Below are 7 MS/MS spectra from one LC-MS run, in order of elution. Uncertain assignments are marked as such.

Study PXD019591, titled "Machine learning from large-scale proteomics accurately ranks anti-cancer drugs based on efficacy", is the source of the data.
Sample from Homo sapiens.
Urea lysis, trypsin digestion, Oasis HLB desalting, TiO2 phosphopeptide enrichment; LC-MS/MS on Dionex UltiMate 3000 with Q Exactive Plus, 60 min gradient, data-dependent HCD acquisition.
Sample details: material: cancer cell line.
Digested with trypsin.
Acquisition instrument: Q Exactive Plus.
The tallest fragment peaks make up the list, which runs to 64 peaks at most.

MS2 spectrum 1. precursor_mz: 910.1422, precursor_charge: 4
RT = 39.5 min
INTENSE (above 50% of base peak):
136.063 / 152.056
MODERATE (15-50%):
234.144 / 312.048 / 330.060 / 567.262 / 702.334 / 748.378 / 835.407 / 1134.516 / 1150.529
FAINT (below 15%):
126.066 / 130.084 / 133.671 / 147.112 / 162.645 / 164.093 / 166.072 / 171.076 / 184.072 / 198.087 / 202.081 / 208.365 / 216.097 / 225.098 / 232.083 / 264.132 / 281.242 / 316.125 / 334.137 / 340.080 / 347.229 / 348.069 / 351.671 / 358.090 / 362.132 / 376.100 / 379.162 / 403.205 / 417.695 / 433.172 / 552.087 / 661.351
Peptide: QSYAPAPHPMAPPS(ph)PSTNSSSNNSSNNSSGEQLSK
Confidence in the match: 0.40
Alternative assignments: QSYAPAPHPMAPPSPSTNS(ph)SSNNSSNNSSGEQLSK 0.10; QSYAPAPHPMAPPSPSTNSS(ph)SNNSSNNSSGEQLSK 0.10; QSYAPAPHPMAPPSPS(ph)TNSSSNNSSNNSSGEQLSK 0.10; another sequence or form 0.30
Positional isomers that this scan does not fully resolve.
Precursor neutral mass: 3636.540 Da
Assignments for the first candidate: y1-NH3 130.084, y1 147.112, b2-H2O 198.087, b2 216.097, y2 234.144, int(SNN) 316.125, y3 347.229, b3-NH3 362.132, b3 379.162, int(PAPH) 403.205, b8-H2O++ 417.695, b4-NH3 433.172, b11-H2O++ 567.262, y6 661.351, y7 748.378, y8 835.407, b11-NH3 1134.516, y11 1150.529

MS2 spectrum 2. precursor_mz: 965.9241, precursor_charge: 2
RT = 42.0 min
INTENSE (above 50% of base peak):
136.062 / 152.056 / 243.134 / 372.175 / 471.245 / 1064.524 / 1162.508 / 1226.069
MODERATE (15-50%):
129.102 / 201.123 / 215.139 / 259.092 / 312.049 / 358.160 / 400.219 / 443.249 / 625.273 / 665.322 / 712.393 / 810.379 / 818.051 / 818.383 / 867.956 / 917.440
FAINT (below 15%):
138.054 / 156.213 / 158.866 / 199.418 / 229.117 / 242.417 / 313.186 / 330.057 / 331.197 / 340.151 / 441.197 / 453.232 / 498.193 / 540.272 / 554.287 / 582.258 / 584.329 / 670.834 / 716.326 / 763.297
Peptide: IEEVLSPEGS(ph)PSKS(ph)PSK
Confidence in the match: 0.90
Alternative assignments: none found
PTMs: phosphorylation on S10 and phosphorylation on S14; Error: -1.9 ppm; Species: Homo sapiens; Precursor neutral mass: 1929.834 Da
Assignments: y1-H2O 129.102, a2 215.139, b2 243.134, y3-H2O 313.186, y3 331.197, int(EEV-H2O) 340.151, int(EEV) 358.160, b3 372.175, y4-H3PO4 400.219, a4 443.249, b4-H2O 453.232, b4 471.245, y4 498.193, b5 584.329, y12-H3PO4++ 625.273, y7-H3PO4 712.393, y7 810.379, y11-H3PO4 1162.508

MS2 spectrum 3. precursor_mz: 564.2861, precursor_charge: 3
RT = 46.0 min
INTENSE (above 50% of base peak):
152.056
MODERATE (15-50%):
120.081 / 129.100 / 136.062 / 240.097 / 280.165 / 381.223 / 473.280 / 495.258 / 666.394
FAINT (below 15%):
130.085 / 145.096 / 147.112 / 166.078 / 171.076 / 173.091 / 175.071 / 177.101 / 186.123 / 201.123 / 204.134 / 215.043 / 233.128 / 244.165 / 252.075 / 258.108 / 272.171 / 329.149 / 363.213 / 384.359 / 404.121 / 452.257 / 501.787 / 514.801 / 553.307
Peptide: SSTAISTS(ph)PLLTAPHK
Confidence in the match: 0.85
Alternative assignments: another sequence or form 0.15
PTMs: phosphorylation on S8; Error: +1.5 ppm; Species: Homo sapiens; Precursor neutral mass: 1689.836 Da
Assignments: y1-NH3 130.085, y1 147.112, b2 175.071, b3-H2O 258.108, b4-H2O 329.149, y3-H2O 363.213, y3 381.223, y4 452.257, y9-H3PO4++ 473.280, y5 553.307, y6 666.394

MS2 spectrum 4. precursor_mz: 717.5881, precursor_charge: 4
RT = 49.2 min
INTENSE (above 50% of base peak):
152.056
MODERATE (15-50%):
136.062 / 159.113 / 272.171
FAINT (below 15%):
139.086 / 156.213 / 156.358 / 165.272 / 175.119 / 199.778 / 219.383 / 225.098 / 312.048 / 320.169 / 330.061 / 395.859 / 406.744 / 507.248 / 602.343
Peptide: SVISHSVTSDM(ox)QTIEQES(ph)PIMAKPR
Confidence in the match: 0.35
Alternative assignments: S(ph)VISHSVTSDM(ox)QTIEQESPIMAKPR 0.05; another sequence or form 0.60
Positional isomers that this scan does not fully resolve.
Precursor neutral mass: 2866.323 Da
Assignments for the first candidate: a2 159.113, y1 175.119, y2 272.171, y7++ 406.744, b10++ 507.248, y5 602.343

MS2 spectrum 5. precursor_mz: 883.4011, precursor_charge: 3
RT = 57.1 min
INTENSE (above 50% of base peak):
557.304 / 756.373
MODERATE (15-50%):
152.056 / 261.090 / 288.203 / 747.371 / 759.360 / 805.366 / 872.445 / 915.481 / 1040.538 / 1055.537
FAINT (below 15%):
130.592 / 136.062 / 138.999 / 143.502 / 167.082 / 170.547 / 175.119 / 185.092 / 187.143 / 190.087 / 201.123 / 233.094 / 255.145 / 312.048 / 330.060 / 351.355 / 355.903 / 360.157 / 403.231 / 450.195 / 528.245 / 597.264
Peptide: MEVLS(ph)PASPGGLSDGNPSLSDPSTPR
Confidence in the match: 0.25
Alternative assignments: MEVLSPAS(ph)PGGLSDGNPSLSDPSTPR 0.15; MEVLSPASPGGLS(ph)DGNPSLSDPSTPR 0.10; MEVLSPASPGGLSDGNPS(ph)LSDPSTPR 0.10; another sequence or form 0.40
Positional isomers that this scan does not fully resolve.
Precursor neutral mass: 2647.181 Da
Assignments for the first candidate: y1 175.119, a2 233.094, y2-NH3 255.145, b2 261.090, b3 360.157, y5 557.304, y7 759.360, y8 872.445

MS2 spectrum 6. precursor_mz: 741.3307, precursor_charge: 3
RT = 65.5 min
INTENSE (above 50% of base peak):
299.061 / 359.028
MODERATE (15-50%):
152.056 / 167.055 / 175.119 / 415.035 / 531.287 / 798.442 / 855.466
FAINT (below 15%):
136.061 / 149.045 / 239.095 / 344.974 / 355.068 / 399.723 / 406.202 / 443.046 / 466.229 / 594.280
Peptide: DS(ph)PLAQLADSC(cam)EGPGLGALDR
Confidence in the match: 0.85
Alternative assignments: another sequence or form 0.15
PTMs: phosphorylation on S2 and carbamidomethylation on C11; Error: -0.9 ppm; Species: Homo sapiens; Precursor neutral mass: 2220.970 Da
Assignments: y1 175.119, y8++ 399.723, b5-H3PO4 466.229, y5 531.287, b6-H3PO4 594.280, y8 798.442, y9 855.466

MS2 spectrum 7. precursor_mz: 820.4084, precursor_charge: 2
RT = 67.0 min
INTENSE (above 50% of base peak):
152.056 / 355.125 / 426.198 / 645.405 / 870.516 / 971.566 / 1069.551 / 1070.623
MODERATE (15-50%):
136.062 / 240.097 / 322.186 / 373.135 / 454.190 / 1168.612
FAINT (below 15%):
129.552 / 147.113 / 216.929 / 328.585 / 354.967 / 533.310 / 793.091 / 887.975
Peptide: EQDVVTGVS(ph)PLLFR
Confidence in the match: 0.90
Alternative assignments: none found
PTMs: phosphorylation on S9; Error: +0.2 ppm; Species: Homo sapiens; Precursor neutral mass: 1638.802 Da
Assignments: b2-H2O 240.097, y2 322.186, b3-H2O 355.125, b3 373.135, b4-H2O 454.190, y5 645.405, y8-H3PO4 870.516, y9-H3PO4 971.566, y9 1069.551, y10-H3PO4 1070.623, y10 1168.612